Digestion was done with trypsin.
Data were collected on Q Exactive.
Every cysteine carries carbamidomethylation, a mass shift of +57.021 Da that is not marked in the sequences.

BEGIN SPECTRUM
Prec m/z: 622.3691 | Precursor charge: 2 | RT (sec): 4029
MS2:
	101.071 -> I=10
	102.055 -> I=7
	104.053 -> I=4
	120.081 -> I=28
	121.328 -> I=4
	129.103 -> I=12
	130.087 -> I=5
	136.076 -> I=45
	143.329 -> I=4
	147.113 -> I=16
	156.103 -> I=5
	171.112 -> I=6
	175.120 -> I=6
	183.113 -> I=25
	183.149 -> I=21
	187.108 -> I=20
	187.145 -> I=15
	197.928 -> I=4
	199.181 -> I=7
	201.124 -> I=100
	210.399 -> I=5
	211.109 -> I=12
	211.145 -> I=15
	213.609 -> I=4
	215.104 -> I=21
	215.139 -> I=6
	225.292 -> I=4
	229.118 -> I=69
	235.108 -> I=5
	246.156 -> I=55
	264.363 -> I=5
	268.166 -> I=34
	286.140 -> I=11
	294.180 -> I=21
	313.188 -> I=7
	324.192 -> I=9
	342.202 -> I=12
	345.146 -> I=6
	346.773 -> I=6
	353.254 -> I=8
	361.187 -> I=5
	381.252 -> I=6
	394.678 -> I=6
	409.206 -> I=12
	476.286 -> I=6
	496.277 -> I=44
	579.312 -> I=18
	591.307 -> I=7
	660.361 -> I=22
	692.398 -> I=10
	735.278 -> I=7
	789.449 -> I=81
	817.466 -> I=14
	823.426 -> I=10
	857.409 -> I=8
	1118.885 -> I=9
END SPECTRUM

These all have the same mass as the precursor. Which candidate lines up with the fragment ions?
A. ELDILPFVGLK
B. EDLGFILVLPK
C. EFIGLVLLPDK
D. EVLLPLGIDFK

The answer is D, EVLLPLGIDFK.

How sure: near certain, 99%
Peaks accounted for: 102.055 is a1; 120.081 is imm F; 129.103 is y1-H2O; 130.087 is y1-NH3; 147.113 is y1; 171.112 is internal LG; 183.149 is internal LP-CO; 201.124 is a2; 211.109 is b2-H2O; 211.145 is internal LP; 229.118 is b2; 268.166 is internal PLG; 286.140 is internal GID; 294.180 is y2; 324.192 is b3-H2O; 342.202 is b3; 381.252 is internal LPLG; 409.206 is y3; 496.277 is internal PLGID; 579.312 is y5; 692.398 is y6; 789.449 is y7